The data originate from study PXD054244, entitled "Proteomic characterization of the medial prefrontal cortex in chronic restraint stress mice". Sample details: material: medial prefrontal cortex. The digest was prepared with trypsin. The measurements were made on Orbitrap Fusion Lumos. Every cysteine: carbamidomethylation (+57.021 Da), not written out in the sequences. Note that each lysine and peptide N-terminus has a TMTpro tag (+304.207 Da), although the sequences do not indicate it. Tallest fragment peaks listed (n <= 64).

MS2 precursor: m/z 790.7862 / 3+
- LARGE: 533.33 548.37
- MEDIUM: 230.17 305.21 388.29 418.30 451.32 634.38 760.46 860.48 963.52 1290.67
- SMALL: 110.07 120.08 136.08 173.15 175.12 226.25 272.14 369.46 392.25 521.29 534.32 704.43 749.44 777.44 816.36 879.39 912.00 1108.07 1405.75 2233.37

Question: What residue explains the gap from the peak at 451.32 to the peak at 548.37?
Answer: Spacing 97.05 -> proline (P), residue mass 97.05.

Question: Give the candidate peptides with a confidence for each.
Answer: LDPFADGGKTPDPK, probability 0.90

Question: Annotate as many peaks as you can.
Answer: y1 (451.32); y2 (548.37); y4 (760.46); y8²⁺ (704.43); b1 (418.30); b2 (533.33); b4 (777.44); b6 (963.52); b12²⁺ (912.00); F immonium (120.08); tag ion (305.21)